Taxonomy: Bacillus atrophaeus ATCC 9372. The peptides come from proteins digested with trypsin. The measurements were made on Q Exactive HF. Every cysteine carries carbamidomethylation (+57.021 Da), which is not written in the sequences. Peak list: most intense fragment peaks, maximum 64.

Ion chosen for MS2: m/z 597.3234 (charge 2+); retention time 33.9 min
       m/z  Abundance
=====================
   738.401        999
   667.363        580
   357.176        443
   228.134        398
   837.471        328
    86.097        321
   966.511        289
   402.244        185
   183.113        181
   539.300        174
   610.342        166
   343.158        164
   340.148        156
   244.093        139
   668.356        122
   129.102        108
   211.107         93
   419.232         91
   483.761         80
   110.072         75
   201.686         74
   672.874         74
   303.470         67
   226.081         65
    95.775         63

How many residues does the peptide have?
Peptide length = 12 residues.

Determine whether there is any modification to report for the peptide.
Modifications to report: none.

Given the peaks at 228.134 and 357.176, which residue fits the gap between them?
Difference 129.042, in line with glutamate (E) (residue mass 129.043).

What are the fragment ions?
86.097 (imm(L/I)), 110.072 (imm(H)), 211.107 (b2-NH3), 226.081 (internal NE-H2O), 228.134 (b2), 244.093 (internal NE), 340.148 (b3-NH3), 343.158 (internal NEV), 357.176 (b3), 402.244 (y4), 419.232 (y9 2+), 483.761 (y10 2+), 539.300 (y5), 610.342 (y6), 667.363 (y7), 738.401 (y8), 837.471 (y9), 966.511 (y10)

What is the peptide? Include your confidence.
LNEVAGAHGIGR (0.99)

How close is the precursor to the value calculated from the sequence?
+0.8 ppm, based on a calculated m/z of 597.3229.